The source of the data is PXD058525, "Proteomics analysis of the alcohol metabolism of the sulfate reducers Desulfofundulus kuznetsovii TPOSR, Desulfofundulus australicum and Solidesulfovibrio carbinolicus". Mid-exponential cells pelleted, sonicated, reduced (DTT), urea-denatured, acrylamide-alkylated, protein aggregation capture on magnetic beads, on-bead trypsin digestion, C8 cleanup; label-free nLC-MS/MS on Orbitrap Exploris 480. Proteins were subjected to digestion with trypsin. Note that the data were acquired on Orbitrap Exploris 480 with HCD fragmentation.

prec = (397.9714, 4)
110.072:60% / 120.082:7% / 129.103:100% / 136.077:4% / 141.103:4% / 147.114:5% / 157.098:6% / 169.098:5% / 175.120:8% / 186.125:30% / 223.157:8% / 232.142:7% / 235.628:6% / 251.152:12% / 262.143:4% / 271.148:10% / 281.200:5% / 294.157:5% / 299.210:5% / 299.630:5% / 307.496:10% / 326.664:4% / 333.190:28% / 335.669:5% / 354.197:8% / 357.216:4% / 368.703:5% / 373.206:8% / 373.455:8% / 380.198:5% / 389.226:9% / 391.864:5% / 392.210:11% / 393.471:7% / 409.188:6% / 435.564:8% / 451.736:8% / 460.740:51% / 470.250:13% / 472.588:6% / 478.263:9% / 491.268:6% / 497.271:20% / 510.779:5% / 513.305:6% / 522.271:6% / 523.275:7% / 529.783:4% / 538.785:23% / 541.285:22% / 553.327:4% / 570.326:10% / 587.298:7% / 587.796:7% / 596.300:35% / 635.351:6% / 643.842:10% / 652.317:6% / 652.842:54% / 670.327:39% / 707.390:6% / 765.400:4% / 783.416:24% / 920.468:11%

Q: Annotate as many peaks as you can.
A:
y(1) +R	175.12
y(2) +G	232.14
y(3) +T	333.19
y(4) +H	470.25
y(4)++	235.63
y(5) +A	541.29
y(5)++	271.15
y(6) +E	670.33
y(6)++	335.67
y(7) +L	783.42
y(7)++	392.21
y(8) +H	920.47
y(8)++	460.74
y(8)+++	307.50
y(10)++ +GV	538.79
y(11)++ +D	596.30
y(12)++ +L	652.84
y(12)+++	435.56
y(13)+++ +K	478.26
y(14)+++ +G	497.27
y(14)++++	373.21
b(2) +VG	157.10
b(5) +KLD	513.31
b(6) +G	570.33
y(5)-H2O	523.28
y(5)-H2O++	262.14
y(6)-H2O	652.32
y(6)-H2O++	326.66
y(7)-H2O	765.40
y(8)-H2O++	451.74
y(10)-H2O++	529.78
y(11)-H2O++	587.30
y(12)-H2O++	643.84
a(2)	129.10
precursor-H2O++++	393.47
internal-GK	186.13
internal-HL-CO	223.16
internal-HL	251.15
internal-GVH	294.16
internal-GKL	299.21
internal-KLD	357.22
internal-DGVH	409.19
Imm-H	110.07
y(14)++++ isotope	373.46
y(11)-H2O++ isotope	587.80

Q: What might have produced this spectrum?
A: VGKLDGVHLEAHTGR 99%